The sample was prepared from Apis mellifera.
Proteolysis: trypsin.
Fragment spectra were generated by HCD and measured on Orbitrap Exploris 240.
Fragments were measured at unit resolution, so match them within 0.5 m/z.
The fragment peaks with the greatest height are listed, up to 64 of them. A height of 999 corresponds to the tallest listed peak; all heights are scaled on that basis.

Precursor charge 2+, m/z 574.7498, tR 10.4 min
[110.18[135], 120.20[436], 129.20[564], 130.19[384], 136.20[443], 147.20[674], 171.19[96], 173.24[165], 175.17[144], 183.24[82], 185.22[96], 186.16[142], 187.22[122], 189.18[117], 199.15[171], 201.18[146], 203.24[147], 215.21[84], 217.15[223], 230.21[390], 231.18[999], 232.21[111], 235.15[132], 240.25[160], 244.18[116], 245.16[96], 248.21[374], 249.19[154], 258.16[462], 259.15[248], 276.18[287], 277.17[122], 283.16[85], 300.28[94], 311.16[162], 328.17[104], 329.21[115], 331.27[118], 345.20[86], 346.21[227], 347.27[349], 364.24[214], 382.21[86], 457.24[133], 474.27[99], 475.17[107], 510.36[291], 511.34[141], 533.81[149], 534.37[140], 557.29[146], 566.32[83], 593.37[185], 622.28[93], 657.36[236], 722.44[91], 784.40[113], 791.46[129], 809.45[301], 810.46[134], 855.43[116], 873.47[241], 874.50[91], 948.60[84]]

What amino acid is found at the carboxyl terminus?
Lysine (K)

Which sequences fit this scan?
1. QFSEM[Oxidation]YAEK (99%)

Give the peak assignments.
120.20 = imm F, 129.20 = y1-H2O+, 136.20 = imm Y, 147.20 = y1+, 248.21 = a2+, 258.16 = b2-H2O+, 276.18 = y2+ or b2+, 329.21 = y3-H2O+ or y5++, 345.20 = b3-H2O+, 346.21 = b3-NH3+, 347.27 = y3+, 474.27 = b4-H2O+, 510.36 = y4+, 622.28 = b5-NH3+, 657.36 = y5+, 784.40 = b6-H2O+, 855.43 = b7-H2O+ or y7-H2O+, 873.47 = y7+, 874.50 = y7+ isotope

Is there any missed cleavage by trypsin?
No, none.

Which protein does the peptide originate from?
Translation elongation factor 2 isoform X1 (409167, A0A7M7IFF9), residues 230 to 238.

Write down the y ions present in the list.
y1, y3, y4, y5 and y7.